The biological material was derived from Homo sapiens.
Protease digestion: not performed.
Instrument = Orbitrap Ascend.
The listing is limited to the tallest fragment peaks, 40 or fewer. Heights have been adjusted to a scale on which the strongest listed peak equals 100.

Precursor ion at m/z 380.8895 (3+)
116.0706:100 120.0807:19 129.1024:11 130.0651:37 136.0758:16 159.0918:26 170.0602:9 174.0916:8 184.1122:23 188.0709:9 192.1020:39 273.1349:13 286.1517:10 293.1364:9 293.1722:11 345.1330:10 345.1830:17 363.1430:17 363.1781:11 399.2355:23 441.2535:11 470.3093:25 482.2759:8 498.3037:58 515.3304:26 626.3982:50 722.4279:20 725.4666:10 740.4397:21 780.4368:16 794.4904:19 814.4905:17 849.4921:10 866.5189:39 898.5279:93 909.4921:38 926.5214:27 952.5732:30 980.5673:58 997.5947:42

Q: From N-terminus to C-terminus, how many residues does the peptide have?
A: 9 amino acid residues.

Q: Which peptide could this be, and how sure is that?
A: RELVKNWVP (almost certain)

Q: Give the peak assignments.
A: {"116.0706": "y1", "286.1517": "b2", "399.2355": "b3", "498.3037": "b4", "626.3982": "b5", "740.4397": "b6", "926.5214": "b7", "722.4279": "b6-H2O", "909.4921": "b7-NH3", "470.3093": "a4", "898.5279": "a7", "159.0918": "Imm-W"}